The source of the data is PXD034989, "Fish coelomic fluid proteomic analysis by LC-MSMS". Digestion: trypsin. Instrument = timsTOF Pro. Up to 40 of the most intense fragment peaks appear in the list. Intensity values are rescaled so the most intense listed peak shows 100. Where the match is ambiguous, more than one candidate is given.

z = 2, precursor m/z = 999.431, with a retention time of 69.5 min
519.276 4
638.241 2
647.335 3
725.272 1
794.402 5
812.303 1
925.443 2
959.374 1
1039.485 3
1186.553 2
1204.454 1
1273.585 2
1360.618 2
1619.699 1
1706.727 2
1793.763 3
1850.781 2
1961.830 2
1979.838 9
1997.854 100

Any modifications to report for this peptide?
Negative.

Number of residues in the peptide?
19 residues long.

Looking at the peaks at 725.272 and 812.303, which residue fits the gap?
It works out to 87.031, which fits serine (S) (residue mass 87.032).

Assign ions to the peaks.
y5 519.28, y6 647.34, y7 794.40, y8 925.44, y9 1039.49, y10 1186.55, y11 1273.59, y12 1360.62, y15 1619.70, y16 1706.73, y17 1793.76, y18 1850.78, b7 638.24, b8 725.27, b9 812.30, b10 959.37, b12 1204.45, prec 1997.85

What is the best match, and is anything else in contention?
FGSSGSDSSFNMFQSDLGK
Estimated confidence: firm

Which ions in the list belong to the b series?
b7, b8, b9, b10 and b12.